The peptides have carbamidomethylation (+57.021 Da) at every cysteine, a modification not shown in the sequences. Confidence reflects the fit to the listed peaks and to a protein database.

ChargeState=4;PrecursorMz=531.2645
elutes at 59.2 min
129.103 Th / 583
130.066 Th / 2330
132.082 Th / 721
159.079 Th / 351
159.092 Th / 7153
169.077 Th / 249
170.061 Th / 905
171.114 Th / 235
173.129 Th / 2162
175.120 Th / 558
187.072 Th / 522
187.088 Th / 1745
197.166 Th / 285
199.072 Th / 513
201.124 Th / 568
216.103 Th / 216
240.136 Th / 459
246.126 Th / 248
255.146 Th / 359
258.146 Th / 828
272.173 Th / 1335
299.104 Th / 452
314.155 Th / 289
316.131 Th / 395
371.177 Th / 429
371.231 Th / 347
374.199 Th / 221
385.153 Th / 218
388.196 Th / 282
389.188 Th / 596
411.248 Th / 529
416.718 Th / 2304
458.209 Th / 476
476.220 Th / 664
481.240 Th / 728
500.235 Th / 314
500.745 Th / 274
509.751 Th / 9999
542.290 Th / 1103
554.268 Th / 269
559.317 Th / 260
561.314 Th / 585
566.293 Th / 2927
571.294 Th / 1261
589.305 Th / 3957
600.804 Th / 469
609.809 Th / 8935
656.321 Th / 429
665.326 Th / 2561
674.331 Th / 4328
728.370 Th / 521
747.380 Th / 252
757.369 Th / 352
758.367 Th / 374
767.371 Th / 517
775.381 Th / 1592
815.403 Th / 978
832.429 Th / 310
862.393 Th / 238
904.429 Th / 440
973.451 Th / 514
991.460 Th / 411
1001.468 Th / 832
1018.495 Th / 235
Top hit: KEMSLWESLGESWMRPR (prob. 0.99)
Mods: none
Elemental formula: C93H144N26O27S2
Theoretical neutral mass: 2121.0136 Da
Intensity explained: 81%
Protein match: Epidermal growth factor receptor kinase substrate 8-like protein 2 (EPS8L2, Q9H6S3)
Organism: Homo sapiens
Measured neutral mass: 2121.029 Da
Order not shown by the fragments: K1-E2, S12-W13, M14-R15
Peaks accounted for:
129.103 Th / 583 "n/a"
130.066 Th / 2330 "n/a"
132.082 Th / 721 "n/a"
159.079 Th / 351 "int(GE-CO)"
159.092 Th / 7153 "imm W"
169.077 Th / 249 "n/a"
170.061 Th / 905 "n/a"
171.114 Th / 235 "int(LG)"
173.129 Th / 2162 "int(SL-CO)"
175.120 Th / 558 "y1"
187.072 Th / 522 "int(GE)"
187.088 Th / 1745 "n/a"
197.166 Th / 285 "n/a"
199.072 Th / 513 "n/a"
201.124 Th / 568 "int(SL)"
216.103 Th / 216 "n/a"
240.136 Th / 459 "b2-H2O"
246.126 Th / 248 "n/a"
255.146 Th / 359 "y2-NH3"
258.146 Th / 828 "b2"
272.173 Th / 1335 "y2"
299.104 Th / 452 "n/a"
314.155 Th / 289 "n/a"
316.131 Th / 395 "int(WE)"
371.177 Th / 429 "b3-H2O"
371.231 Th / 347 "n/a"
374.199 Th / 221 "n/a"
385.153 Th / 218 "n/a"
388.196 Th / 282 "b6 2+"
389.188 Th / 596 "b3"
411.248 Th / 529 "y3-NH3"
416.718 Th / 2304 "y6 2+"
458.209 Th / 476 "b4-H2O"
476.220 Th / 664 "b4"
481.240 Th / 728 "y7 2+"
500.235 Th / 314 "n/a"
500.745 Th / 274 "y8-H2O 2+"
509.751 Th / 9999 "y8 2+"
542.290 Th / 1103 "y4-NH3"
554.268 Th / 269 "n/a"
559.317 Th / 260 "y4"
561.314 Th / 585 "n/a"
566.293 Th / 2927 "y9 2+"
571.294 Th / 1261 "b5-H2O"
589.305 Th / 3957 "b5"
600.804 Th / 469 "y10-H2O 2+"
609.809 Th / 8935 "y10 2+"
656.321 Th / 429 "n/a"
665.326 Th / 2561 "n/a"
674.331 Th / 4328 "y11 2+"
728.370 Th / 521 "y5-NH3"
747.380 Th / 252 "n/a"
757.369 Th / 352 "b6-H2O"
758.367 Th / 374 "n/a"
767.371 Th / 517 "y12 2+"
775.381 Th / 1592 "b6"
815.403 Th / 978 "y6-NH3"
832.429 Th / 310 "y6"
862.393 Th / 238 "n/a"
904.429 Th / 440 "b7"
973.451 Th / 514 "b8-H2O"
991.460 Th / 411 "b8"
1001.468 Th / 832 "y8-NH3"
1018.495 Th / 235 "y8"

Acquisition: The sample was sourced from Homo sapiens. Fragmentation: HCD.